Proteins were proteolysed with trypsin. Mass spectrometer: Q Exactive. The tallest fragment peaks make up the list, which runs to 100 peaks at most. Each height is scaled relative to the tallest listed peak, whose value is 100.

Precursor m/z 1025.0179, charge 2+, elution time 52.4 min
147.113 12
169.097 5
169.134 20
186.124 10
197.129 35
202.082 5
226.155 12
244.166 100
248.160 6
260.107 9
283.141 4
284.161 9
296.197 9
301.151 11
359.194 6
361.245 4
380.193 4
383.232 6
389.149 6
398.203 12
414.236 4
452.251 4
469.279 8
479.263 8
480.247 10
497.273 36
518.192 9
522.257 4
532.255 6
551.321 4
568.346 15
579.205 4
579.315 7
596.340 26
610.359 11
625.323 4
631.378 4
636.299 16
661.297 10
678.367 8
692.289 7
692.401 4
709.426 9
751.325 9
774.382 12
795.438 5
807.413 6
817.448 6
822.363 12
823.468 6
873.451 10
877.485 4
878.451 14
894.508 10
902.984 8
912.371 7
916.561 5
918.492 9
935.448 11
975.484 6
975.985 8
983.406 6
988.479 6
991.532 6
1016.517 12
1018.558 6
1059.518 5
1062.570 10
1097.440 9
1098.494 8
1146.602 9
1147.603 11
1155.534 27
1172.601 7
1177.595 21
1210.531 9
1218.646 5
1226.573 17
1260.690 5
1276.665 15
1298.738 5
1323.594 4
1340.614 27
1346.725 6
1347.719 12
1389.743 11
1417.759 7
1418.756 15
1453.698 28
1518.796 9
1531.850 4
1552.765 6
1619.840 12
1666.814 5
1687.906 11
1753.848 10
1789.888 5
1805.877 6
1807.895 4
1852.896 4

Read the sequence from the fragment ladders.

With m/z 1025.0179 and charge 2+, the precursor has a neutral mass of 2048.021 Da.

From the C-terminus, the y series, with water plus one proton (19.018) as its origin:
y1 147.113: +128.095 = K
y2 244.166: +97.053 = P
y3 359.194: +115.028 = D
y4 522.257: +163.063 = Y
y5 636.299: +114.042 = N
y6 751.325: +115.026 = D
y7 822.363: +71.038 = A
y8 935.448: +113.085 = L/I
y10 1155.534: +220.086 = maybe G + Y; order not shown
y11 1226.573: +71.039 = A
y12 1340.614: +114.041 = N
y13 1453.698: +113.084 = L/I
y14 1552.765: +99.067 = V
y15 1666.814: +114.049 = N
y16 1753.848: +87.034 = S
Gap between the last y ion and the whole peptide (MH+): 295.18 = unidentified residues

Starting from a proton (1.007), the b series reads from the N-terminus:
b2 197.129: +196.122 = maybe P + V; order not shown
b3 296.197: +99.068 = V
b4 383.232: +87.035 = S
b5 497.273: +114.041 = N
b6 596.340: +99.067 = V
b7 709.426: +113.086 = L/I
b8 823.468: +114.042 = N
b9 894.508: +71.040 = A
b? 1805.877: +911.369 = unidentified residues
Delta mass, final b ion to full peptide (MH+ minus water): 225.14 = maybe K + P; order not shown

Combined: [196.122]VSNVLNA[220.086]LADNYDPK. These steps give only the mass of each gap. Leu and Ile weigh the same, so both are written L.

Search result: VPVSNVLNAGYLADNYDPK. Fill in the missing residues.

VP weighs 196.121, for the gap of 196.122.
GY weighs 220.085, for the gap of 220.086.
Peptide mass: 2048.021 Da (calculated).

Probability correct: 99%
Peak assignments: y1 at 147.113; a2 at 169.134; b2 at 197.129; int. SN at 202.082; y2-H2O at 226.155; y2 at 244.166; int. VSN-H2O at 283.141; int. PVS at 284.161; b3 at 296.197; int. VSN at 301.151; y3 at 359.194; b4 at 383.232; int. PVSN at 398.203; int. SNVL at 414.236; a5 at 469.279; b5-H2O at 479.263; b5-NH3 at 480.247; b5 at 497.273; y4 at 522.257; a6 at 568.346; b6-NH3 at 579.315; b6 at 596.340; int. PVSNVL at 610.359; y5 at 636.299; b7-NH3 at 692.401; b7 at 709.426; y6 at 751.325; y7 at 822.363; b8 at 823.468; b9-NH3 at 877.485; b9 at 894.508; y8 at 935.448; y18++ at 975.484; y18++ isotope at 975.985; y10 at 1155.534; y11 at 1226.573; y12-NH3 at 1323.594; y12 at 1340.614; y13 at 1453.698; y14 at 1552.765; y15 at 1666.814; y16 at 1753.848; b17 at 1805.877; y17 at 1852.896